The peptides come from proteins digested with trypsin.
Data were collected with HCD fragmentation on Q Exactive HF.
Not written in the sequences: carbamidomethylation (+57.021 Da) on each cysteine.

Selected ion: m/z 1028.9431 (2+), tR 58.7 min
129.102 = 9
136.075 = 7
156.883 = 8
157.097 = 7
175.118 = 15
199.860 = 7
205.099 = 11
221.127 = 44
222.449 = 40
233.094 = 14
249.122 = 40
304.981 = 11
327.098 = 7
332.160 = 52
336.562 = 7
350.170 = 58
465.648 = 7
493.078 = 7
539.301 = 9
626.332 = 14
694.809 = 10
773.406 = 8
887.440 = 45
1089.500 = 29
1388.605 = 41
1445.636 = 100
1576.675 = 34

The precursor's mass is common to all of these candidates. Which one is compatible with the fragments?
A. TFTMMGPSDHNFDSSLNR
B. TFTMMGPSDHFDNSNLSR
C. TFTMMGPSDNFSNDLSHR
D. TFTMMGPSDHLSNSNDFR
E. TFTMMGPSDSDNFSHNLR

E

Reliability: 0.99
Ions assigned: {"y1": 175.118, "internal TM-CO": 205.099, "a2": 221.127, "internal TM": 233.094, "b2": 249.122, "b3-H2O": 332.160, "b3": 350.170, "y4": 539.301, "y5": 626.332, "y12++": 694.809, "y6": 773.406, "y7": 887.440, "y9": 1089.500, "y12": 1388.605, "y13": 1445.636, "y14": 1576.675}